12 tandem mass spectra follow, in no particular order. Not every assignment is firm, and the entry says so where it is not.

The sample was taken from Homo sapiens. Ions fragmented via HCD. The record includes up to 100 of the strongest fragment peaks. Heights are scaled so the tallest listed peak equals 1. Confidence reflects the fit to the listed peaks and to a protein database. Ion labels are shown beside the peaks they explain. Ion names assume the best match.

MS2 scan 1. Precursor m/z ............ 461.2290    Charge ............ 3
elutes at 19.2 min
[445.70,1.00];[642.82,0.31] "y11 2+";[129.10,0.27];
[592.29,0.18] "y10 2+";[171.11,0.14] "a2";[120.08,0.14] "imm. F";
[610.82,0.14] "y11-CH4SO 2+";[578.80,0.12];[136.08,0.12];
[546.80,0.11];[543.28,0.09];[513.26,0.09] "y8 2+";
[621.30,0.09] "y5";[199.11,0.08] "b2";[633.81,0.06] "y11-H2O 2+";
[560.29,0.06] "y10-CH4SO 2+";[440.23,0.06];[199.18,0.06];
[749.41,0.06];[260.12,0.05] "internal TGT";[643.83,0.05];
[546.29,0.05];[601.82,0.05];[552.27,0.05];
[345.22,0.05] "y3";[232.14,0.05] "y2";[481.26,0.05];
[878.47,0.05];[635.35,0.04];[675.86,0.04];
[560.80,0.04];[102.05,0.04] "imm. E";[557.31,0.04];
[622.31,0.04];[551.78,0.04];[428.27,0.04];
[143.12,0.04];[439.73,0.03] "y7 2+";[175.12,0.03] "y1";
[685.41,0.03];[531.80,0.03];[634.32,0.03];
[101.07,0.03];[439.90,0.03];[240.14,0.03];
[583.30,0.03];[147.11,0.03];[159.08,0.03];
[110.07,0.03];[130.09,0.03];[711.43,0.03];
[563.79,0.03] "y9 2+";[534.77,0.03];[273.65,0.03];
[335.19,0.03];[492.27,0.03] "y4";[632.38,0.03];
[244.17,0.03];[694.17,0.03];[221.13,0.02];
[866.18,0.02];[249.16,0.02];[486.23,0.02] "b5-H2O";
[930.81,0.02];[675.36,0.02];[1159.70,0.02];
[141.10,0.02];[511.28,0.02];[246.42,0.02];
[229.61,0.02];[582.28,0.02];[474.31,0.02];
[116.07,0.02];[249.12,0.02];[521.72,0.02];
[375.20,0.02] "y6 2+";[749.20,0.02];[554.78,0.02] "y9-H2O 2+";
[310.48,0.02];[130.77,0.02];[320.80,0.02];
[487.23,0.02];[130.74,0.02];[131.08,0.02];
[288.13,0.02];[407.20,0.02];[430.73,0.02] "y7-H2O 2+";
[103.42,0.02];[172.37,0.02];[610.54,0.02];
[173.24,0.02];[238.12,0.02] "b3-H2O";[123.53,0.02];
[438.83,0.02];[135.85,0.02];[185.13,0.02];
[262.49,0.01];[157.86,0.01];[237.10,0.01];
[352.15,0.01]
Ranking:
* PTGTFEKEM(ox)IGR, probability 99%
Precursor mass error: -4.0 ppm; Bond coverage: 11 of 11

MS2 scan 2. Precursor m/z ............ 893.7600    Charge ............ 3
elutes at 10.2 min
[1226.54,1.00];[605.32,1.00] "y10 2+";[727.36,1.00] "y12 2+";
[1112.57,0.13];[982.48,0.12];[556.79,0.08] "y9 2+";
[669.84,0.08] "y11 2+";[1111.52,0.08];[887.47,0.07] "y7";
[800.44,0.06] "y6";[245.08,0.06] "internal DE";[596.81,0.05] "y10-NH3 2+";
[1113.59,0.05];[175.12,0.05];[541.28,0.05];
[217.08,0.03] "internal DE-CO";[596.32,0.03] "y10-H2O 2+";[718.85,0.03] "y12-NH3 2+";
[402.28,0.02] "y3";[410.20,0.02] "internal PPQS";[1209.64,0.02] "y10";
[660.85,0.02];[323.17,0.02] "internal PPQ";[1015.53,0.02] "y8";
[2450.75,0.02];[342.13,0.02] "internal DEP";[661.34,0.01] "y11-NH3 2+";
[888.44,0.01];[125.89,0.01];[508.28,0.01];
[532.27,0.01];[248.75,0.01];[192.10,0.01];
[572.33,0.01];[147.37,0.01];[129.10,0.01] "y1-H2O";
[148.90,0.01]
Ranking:
* GSQARHFWQQDEPPQSPWDRVK, probability 90%
Precursor mass error: -5.8 ppm; Bond coverage: 8 of 21

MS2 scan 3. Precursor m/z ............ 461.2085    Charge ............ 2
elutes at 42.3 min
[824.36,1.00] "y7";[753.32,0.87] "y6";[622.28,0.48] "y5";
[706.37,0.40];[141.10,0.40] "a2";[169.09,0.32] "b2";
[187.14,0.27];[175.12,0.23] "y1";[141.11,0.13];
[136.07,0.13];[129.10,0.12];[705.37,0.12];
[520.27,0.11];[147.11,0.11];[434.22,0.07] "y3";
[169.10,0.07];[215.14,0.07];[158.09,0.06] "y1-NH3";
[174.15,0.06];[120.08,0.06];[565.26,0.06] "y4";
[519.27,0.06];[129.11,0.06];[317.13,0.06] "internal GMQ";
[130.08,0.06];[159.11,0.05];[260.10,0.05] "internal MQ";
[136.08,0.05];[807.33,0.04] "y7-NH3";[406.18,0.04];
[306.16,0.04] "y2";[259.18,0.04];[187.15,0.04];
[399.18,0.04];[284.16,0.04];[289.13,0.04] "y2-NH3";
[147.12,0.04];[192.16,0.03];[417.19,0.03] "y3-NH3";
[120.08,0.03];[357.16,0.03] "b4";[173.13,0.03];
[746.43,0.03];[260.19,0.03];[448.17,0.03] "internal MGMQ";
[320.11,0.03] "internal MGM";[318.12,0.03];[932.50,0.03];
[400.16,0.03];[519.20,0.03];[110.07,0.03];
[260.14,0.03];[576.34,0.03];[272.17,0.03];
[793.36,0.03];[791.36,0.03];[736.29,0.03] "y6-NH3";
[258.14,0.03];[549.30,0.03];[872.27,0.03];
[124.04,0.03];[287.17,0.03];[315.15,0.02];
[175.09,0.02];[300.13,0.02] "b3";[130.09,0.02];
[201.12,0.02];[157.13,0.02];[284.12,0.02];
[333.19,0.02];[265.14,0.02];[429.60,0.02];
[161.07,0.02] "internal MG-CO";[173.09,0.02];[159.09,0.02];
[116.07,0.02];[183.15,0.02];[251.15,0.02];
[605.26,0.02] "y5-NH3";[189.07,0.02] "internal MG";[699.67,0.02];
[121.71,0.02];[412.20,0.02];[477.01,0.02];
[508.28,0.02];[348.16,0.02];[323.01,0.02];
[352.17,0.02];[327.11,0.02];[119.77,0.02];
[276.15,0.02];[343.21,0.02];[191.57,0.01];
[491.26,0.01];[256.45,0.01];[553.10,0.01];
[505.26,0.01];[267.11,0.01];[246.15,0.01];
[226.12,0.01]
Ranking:
* PAMGMQMR, probability 99%
Precursor mass error: -0.7 ppm; Bond coverage: 7 of 7

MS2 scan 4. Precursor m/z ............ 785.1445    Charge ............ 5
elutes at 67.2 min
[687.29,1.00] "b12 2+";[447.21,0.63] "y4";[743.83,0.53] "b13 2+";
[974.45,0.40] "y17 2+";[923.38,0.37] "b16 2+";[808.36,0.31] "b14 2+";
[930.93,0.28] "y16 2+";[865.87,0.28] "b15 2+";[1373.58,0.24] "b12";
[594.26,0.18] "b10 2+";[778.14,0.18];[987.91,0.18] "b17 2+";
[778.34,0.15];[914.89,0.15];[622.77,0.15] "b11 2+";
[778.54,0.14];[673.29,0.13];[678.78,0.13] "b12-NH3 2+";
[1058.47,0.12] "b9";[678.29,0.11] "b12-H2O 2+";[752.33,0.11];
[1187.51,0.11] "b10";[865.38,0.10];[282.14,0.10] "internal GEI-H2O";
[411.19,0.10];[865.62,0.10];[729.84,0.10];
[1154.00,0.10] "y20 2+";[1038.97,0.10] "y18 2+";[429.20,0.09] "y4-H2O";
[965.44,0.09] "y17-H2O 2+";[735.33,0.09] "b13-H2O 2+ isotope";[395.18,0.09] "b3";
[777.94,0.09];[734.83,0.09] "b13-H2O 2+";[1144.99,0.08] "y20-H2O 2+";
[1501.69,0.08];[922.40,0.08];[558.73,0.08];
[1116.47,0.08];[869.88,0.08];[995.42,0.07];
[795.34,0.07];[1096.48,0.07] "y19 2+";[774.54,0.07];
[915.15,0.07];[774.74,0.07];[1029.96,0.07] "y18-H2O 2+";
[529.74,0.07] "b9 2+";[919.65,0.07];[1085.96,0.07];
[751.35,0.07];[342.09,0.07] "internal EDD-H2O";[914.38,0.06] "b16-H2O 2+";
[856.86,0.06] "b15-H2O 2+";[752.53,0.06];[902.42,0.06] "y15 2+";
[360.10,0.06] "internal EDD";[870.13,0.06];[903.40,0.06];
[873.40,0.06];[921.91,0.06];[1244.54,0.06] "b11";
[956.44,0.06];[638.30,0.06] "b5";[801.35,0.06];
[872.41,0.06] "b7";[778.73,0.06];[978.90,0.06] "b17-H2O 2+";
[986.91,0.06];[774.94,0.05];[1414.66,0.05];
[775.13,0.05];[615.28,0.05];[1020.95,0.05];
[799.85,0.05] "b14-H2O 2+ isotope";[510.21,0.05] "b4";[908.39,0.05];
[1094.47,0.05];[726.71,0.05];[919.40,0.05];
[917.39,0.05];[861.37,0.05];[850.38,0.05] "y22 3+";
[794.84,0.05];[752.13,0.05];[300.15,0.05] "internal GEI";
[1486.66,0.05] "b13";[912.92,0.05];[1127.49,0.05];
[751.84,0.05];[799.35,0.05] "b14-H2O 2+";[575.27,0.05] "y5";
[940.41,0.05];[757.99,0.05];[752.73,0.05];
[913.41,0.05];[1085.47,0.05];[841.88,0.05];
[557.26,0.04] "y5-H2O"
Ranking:
* WAHDKFSGEEGEIEDDESGTENREEKDNIQPTTE, probability 98%
Precursor mass error: +3.3 ppm; Bond coverage: 17 of 33

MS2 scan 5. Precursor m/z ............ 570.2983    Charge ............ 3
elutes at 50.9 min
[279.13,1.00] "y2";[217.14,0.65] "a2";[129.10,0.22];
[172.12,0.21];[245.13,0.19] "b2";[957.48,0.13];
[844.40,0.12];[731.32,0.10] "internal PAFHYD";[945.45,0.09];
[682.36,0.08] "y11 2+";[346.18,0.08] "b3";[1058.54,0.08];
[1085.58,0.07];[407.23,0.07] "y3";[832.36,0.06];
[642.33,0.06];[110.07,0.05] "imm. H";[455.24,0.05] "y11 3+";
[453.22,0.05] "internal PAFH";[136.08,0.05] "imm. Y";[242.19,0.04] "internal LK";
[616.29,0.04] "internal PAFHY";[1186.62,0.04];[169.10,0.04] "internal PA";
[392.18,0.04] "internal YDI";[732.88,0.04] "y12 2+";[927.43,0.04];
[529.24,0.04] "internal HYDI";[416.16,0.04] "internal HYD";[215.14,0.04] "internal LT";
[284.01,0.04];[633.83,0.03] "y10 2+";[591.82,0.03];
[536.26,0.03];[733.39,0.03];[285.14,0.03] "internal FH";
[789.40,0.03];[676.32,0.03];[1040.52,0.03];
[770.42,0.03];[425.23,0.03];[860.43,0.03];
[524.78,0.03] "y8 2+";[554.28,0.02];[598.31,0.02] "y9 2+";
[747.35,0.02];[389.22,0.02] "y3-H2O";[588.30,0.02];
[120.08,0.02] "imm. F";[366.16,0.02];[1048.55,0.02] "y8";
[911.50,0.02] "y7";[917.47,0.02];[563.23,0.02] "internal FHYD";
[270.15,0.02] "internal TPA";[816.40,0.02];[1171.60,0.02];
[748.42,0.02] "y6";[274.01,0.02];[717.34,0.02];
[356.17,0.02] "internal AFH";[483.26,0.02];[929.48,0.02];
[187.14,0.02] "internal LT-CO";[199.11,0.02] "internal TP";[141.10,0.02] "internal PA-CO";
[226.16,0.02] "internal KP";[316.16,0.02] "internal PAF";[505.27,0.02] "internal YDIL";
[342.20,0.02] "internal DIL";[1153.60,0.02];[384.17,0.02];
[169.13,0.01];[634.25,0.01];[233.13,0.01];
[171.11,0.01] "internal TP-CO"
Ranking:
* MLTPAFHYDILKPY, probability 99%
Precursor mass error: +2.1 ppm; Bond coverage: 9 of 13

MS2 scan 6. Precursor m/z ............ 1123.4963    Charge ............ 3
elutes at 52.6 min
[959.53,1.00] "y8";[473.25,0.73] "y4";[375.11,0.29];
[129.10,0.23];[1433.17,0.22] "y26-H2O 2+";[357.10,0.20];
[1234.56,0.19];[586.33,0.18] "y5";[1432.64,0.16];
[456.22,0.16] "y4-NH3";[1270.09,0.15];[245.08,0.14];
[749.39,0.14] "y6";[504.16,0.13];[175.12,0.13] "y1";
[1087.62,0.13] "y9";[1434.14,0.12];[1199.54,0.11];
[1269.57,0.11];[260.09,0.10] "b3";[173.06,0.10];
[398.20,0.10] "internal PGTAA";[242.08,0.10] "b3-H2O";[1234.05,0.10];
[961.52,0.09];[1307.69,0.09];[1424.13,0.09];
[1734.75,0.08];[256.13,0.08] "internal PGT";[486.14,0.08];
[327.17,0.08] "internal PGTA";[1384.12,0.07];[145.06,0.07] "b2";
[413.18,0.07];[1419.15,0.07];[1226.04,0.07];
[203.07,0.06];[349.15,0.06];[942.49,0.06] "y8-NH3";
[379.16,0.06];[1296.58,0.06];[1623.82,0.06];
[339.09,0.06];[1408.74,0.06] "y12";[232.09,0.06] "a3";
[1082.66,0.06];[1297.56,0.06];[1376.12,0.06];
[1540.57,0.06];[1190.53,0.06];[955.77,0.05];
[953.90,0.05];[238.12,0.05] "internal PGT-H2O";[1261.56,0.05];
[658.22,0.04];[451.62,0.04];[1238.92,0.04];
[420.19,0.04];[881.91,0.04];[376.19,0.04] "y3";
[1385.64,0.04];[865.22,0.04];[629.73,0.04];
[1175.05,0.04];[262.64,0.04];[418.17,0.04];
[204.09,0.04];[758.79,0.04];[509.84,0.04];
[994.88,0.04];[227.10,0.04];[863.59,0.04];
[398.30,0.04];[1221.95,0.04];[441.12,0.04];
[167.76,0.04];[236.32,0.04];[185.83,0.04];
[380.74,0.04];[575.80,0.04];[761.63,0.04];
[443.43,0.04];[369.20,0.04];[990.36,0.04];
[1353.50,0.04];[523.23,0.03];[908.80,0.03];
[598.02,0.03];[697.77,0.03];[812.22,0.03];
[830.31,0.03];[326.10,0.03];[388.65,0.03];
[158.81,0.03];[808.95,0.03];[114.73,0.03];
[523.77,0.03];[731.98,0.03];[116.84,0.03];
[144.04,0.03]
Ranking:
* GSDEPGTAAC(cam)PNGSFHC(cam)TNTGYKPLYIPSNR, probability 90%
Precursor mass error: -9.4 ppm; Bond coverage: 10 of 30

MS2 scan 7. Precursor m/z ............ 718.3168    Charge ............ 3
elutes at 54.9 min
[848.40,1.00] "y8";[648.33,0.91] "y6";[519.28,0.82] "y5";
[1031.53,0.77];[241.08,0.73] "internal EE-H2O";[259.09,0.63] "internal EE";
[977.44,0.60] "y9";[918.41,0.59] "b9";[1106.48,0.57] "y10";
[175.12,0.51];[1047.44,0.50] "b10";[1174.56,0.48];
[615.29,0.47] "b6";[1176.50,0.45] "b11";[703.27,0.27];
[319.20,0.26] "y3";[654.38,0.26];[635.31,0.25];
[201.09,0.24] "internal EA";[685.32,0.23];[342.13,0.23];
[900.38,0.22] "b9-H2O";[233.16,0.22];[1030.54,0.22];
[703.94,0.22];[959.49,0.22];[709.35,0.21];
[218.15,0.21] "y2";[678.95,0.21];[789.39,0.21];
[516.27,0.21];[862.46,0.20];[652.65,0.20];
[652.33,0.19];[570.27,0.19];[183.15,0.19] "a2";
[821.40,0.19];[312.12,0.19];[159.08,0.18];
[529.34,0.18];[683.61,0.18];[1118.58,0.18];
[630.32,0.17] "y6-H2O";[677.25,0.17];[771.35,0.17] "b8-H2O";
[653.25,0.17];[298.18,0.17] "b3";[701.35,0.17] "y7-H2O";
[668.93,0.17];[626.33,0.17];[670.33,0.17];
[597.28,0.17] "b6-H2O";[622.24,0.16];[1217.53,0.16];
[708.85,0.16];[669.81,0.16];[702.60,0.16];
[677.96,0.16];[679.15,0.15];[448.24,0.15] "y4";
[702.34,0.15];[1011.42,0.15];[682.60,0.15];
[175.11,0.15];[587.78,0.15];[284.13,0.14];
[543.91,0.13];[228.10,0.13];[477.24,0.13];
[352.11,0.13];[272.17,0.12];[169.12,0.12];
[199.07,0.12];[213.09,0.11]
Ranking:
* PISTSESSEEEEEAEAETAK, probability 99%
Precursor mass error: +4.9 ppm; Bond coverage: 11 of 19

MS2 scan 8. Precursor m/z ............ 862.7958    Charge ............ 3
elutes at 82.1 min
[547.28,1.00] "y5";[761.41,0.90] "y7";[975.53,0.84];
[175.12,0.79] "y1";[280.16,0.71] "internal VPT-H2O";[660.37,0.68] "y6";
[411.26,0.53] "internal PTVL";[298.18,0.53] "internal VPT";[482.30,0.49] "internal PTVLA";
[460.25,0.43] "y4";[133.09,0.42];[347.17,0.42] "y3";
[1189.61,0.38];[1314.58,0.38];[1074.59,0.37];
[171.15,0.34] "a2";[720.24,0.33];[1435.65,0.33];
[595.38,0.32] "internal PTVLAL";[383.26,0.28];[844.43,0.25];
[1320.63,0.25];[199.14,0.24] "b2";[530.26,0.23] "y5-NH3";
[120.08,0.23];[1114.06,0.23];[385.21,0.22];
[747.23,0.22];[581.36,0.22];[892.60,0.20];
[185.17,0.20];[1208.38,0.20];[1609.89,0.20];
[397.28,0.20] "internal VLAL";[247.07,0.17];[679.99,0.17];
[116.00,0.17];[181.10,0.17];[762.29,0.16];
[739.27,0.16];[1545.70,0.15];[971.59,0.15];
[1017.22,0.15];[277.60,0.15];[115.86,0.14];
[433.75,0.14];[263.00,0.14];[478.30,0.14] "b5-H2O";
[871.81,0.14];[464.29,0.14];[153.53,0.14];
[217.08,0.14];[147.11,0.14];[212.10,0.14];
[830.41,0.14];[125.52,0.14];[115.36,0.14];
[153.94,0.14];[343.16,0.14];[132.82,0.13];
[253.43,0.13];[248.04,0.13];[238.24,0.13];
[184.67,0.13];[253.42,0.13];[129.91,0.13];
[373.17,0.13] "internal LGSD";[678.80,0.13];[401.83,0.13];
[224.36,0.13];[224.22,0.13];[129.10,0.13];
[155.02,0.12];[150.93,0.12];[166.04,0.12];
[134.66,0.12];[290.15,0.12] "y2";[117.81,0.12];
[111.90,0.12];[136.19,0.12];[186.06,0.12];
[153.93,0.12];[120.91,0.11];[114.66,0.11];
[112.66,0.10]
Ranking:
* VVPTVLALGSDVDMDVLTTLSLGDR, probability 90%
Precursor mass error: +1.3 ppm; Bond coverage: 8 of 24

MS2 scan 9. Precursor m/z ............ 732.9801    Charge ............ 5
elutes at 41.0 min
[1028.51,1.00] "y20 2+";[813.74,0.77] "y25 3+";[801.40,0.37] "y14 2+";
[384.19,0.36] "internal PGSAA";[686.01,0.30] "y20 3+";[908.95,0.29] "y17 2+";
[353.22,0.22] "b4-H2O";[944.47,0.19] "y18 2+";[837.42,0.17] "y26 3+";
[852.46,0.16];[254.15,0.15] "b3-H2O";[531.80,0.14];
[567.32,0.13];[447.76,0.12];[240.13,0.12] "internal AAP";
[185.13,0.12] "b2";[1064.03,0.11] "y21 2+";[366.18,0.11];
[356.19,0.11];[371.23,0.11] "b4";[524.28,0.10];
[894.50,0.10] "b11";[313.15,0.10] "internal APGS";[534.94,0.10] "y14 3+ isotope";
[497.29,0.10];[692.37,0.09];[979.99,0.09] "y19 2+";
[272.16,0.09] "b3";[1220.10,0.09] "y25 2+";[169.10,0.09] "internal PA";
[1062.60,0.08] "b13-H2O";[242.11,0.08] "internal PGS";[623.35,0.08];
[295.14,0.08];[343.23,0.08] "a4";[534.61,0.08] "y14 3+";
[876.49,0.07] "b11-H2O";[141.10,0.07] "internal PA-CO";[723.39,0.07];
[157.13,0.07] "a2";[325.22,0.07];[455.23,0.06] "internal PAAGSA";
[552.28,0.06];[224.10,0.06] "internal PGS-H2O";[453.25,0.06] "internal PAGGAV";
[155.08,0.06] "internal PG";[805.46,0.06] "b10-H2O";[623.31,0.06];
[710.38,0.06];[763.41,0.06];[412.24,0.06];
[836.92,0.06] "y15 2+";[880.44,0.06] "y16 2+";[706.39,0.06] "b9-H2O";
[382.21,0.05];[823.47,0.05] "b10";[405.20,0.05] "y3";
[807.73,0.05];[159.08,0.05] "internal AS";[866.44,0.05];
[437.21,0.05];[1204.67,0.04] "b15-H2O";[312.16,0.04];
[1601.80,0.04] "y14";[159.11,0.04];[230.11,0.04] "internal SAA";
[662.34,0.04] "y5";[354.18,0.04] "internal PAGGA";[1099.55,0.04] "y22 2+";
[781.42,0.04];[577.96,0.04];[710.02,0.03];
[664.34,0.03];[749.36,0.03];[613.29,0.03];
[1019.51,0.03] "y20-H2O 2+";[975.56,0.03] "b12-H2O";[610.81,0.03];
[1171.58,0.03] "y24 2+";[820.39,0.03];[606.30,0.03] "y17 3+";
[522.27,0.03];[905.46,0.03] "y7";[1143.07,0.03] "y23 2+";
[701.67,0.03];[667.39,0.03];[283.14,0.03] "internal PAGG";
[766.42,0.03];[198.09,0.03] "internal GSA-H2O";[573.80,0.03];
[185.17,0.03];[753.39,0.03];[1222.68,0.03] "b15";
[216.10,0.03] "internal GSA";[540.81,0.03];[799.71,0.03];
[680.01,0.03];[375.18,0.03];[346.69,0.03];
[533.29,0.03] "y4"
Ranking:
* LASVPAGGAVAVSAAPGSAAPAAGSAPAAAEEKKDEKKEE, probability 99%
Precursor mass error: -0.0 ppm; Bond coverage: 22 of 39

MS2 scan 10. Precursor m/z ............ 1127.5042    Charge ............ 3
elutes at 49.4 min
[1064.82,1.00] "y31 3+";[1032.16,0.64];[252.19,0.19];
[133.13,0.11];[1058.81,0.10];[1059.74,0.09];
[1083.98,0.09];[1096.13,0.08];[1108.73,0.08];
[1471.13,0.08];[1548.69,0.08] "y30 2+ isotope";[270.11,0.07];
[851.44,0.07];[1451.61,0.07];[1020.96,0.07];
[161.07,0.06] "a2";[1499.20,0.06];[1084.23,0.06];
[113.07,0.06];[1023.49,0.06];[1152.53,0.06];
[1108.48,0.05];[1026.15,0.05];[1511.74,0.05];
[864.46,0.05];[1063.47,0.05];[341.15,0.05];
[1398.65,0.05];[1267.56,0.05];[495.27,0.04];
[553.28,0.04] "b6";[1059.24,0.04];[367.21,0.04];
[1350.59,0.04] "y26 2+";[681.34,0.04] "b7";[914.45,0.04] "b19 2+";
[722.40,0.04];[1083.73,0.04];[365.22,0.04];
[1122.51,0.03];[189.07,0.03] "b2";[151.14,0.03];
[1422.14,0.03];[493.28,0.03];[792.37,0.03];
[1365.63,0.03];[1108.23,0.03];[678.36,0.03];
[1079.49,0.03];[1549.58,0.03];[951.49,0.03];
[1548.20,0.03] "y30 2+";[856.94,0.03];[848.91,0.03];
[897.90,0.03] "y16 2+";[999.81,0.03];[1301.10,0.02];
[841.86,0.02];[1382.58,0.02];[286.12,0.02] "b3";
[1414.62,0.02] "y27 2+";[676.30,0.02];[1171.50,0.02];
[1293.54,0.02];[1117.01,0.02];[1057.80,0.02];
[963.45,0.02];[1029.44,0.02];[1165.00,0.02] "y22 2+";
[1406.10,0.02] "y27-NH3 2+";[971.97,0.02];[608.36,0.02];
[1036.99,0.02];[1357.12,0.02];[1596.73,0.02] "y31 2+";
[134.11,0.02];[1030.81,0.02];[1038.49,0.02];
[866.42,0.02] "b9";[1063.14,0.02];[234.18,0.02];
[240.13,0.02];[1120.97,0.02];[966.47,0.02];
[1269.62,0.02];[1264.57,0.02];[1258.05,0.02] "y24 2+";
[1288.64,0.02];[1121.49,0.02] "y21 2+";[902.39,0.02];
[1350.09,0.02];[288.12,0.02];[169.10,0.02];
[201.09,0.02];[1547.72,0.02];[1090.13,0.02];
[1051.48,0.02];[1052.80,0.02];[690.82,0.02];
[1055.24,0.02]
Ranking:
* GMPPGLQGQSVSSGSSEIKSDDEGDEN(deam)LQDTKS, probability 50%
* GMPPGLQGQSVSSGSSEIKSDDEGDENLQ(deam)DTKS, probability 40%

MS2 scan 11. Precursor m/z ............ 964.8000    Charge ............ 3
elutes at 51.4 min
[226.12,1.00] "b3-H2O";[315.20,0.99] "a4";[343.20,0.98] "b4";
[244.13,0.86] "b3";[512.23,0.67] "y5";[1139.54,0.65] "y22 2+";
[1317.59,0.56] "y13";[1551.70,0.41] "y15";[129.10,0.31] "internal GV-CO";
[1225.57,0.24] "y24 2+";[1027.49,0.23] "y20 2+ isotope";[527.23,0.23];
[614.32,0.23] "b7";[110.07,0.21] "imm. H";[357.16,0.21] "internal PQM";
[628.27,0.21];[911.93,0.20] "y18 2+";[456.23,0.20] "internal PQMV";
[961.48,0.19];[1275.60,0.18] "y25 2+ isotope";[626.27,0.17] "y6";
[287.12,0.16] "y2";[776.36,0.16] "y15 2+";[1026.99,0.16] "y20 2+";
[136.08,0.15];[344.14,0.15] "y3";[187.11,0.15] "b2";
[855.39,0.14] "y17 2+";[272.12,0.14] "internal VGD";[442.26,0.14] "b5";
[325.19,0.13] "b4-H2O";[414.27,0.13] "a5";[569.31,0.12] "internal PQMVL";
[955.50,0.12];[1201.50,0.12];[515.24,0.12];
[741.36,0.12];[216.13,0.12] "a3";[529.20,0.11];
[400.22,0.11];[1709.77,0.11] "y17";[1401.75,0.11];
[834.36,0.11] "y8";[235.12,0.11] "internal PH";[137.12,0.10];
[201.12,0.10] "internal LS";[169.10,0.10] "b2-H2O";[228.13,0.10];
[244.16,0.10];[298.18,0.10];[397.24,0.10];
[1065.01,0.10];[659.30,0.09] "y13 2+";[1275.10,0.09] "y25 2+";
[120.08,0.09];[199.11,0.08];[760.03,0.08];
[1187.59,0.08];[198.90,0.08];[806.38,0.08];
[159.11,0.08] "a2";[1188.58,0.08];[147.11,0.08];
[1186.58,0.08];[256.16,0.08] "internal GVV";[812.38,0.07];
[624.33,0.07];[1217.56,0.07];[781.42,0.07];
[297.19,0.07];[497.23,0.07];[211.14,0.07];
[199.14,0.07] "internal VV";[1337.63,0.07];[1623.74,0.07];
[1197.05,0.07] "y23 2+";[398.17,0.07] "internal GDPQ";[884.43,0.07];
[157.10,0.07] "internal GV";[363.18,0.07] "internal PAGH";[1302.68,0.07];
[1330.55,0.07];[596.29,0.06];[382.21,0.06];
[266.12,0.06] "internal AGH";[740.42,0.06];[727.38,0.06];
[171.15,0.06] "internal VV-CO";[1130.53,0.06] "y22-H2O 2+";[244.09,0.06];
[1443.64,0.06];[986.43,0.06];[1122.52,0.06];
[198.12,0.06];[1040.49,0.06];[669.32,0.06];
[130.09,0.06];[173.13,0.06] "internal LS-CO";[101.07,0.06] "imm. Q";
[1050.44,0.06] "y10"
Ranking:
* VSGVVGDPQMVLSAPHPGLSEAHNPAGHM at M+1, probability 90%
Bond coverage: 17 of 28

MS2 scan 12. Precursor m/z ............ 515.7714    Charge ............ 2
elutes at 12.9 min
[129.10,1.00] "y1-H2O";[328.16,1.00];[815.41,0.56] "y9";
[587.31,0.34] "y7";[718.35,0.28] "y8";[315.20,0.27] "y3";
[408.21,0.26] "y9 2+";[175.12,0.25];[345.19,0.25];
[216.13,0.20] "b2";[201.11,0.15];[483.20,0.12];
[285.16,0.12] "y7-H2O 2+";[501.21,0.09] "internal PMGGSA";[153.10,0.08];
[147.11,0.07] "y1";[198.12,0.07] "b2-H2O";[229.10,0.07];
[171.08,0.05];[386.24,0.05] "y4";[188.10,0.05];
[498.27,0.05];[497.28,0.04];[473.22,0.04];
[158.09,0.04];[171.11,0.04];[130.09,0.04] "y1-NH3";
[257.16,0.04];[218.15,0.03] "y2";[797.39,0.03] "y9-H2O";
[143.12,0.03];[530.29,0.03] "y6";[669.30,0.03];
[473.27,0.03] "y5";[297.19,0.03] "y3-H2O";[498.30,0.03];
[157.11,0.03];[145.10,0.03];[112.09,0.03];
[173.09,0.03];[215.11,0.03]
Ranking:
* SKPMGGSAPAK, probability 99%
Precursor mass error: +0.5 ppm; Bond coverage: 9 of 10